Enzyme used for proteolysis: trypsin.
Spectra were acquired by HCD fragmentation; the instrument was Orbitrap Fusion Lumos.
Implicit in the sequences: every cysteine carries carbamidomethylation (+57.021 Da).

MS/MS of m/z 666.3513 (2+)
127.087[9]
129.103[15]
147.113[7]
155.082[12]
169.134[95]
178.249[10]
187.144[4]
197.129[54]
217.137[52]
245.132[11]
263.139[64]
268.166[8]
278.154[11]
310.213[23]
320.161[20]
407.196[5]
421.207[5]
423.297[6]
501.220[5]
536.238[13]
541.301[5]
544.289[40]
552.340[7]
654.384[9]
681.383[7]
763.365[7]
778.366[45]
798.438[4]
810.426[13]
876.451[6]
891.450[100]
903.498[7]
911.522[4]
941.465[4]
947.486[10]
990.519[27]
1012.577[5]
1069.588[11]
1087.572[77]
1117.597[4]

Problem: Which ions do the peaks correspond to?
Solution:
129.103	y1-H2O
147.113	y1
169.134	internal-PV-CO
197.129	internal-PV
217.137	a2
245.132	b2
278.154	y2
310.213	internal-PVI
407.196	y3
423.297	internal-PVIL
501.220	internal-LEEE
536.238	y4
544.289	y9++
552.340	internal-PVILE
681.383	internal-PVILEE
778.366	y6
891.450	y7
990.519	y8
1087.572	y9

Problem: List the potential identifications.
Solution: IMPVILEEEMK
P(correct): 99%
Lower-ranked matches: n/a
Probable second peptide in the scan: ITAVAIMADAVEK/2 at m/z 666.37, with y7 763.365, y8 876.451, y9 947.486, y11 1117.597